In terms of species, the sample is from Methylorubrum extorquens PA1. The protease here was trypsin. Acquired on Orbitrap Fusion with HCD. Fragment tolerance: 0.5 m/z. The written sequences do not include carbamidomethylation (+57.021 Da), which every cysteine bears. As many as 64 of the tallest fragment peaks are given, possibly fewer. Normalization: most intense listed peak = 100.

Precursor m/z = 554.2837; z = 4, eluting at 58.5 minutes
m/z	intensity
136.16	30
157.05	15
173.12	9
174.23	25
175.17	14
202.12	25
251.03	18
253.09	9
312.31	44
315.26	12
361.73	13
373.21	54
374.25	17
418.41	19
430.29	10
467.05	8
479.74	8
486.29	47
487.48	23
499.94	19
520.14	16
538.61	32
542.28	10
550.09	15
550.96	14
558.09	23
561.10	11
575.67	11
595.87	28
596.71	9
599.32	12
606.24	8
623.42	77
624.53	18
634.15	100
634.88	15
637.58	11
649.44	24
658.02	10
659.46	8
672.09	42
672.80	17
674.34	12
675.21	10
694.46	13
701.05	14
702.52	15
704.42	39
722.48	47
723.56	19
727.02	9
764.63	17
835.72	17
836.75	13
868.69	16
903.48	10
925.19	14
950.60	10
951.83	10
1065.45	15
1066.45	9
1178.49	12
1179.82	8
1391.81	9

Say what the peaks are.
y(1)+ +R at 175.17 | y(3)+ +PT at 373.21 | y(4)+ +L at 486.29 | y(5)+ +H at 623.42 | y(5)++ at 312.31 | y(6)+ +V at 722.48 | y(7)++ +I at 418.41 | y(8)++ +Y at 499.94 | y(15)+++ at 595.87 | y(16)++ +D at 950.60 | y(16)+++ at 634.15 | y(17)+++ +I at 672.09 | b(2)+ +NS at 202.12 | b(3)+ +I at 315.26 | b(4)+ +D at 430.29 | y(6)-H2O+ at 704.42 | y(14)+++ or b(10)++ at 558.09 | y(12)++ or y(18)+++ at 701.05 | immonium Y at 136.16 | y(3)+ 13C at 374.25 | y(5)+ 13C at 624.53 | y(6)+ 13C at 723.56

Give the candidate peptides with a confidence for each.
- NSIDIDREGDTYIVHLPTR (99%)

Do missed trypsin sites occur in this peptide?
Count: 1. Location: after R7.